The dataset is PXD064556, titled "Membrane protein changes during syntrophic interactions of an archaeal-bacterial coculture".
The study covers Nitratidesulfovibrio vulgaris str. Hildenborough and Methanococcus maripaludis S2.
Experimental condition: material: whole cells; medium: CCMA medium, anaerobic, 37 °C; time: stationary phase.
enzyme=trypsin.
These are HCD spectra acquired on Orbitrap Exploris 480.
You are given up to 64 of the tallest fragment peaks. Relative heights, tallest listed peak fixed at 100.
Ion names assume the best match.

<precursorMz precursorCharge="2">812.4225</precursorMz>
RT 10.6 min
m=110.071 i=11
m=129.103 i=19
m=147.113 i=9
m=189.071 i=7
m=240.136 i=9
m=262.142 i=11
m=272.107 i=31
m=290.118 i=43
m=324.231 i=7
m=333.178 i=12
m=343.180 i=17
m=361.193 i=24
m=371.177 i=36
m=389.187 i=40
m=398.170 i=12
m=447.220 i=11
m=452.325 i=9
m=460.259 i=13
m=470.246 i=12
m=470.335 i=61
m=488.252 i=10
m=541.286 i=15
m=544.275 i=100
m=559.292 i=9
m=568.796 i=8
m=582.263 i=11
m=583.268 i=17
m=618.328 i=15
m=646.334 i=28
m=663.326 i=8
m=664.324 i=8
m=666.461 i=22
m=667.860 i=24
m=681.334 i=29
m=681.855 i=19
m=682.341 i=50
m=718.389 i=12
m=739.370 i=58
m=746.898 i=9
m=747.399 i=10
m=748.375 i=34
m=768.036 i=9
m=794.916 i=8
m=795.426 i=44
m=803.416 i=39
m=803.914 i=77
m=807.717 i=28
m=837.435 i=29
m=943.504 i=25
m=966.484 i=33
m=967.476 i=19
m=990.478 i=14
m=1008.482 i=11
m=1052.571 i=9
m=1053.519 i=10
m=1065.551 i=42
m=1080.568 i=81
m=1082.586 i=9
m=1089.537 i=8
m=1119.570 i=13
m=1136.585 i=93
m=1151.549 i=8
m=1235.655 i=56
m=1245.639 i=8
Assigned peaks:
| m/z | ion |
|---|---|
| 147.113 | y1 +K |
| 262.142 | y2 +D |
| 333.178 | y3 +A |
| 447.220 | y4 +N |
| 544.275 | y5 +P |
| 681.334 | y6 +H |
| 837.435 | y7 +R |
| 966.484 | y8 +E |
| 1065.551 | y9 +V |
| 1136.585 | y10 +A |
| 568.796 | y10++ |
| 1235.655 | y11 +V |
| 618.328 | y11++ |
| 667.860 | y12++ +V |
| 718.389 | y13++ +T |
| 746.898 | y14++ +G |
| 189.071 | b2 +MG |
| 290.118 | b3 +T |
| 389.187 | b4 +V |
| 488.252 | b5 +V |
| 559.292 | b6 +A |
| 943.504 | b9 +VER |
| 1080.568 | b10 +H |
| 646.334 | b12++ +PN |
| 681.855 | b13++ +A |
| 739.370 | b14++ +D |
| 129.103 | y1-H2O |
| 663.326 | y6-H2O |
| 1119.570 | y10-NH3 |
| 272.107 | b3-H2O |
| 371.177 | b4-H2O |
| 470.246 | b5-H2O |
| 541.286 | b6-H2O |
| 361.193 | a4 |
| 460.259 | a5 |
| 1052.571 | a10 |
| 803.416 | precursor-H2O++ |
| 803.914 | precursor-NH3++ |
| 398.170 | internal-PNAD |
| 110.071 | immonium H |
| 747.399 | y14++ 13C |
Proposed sequence: MGTVVAVERHPNADK
Probability: 99%
Mass error: +6.5 ppm | Matched intensity: 73% | Bond coverage: 14 of 14 | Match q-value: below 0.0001 | From protein: Methionine--tRNA ligase (metG, Q72AE2) | Organism: Nitratidesulfovibrio vulgaris | Order taken from the database: none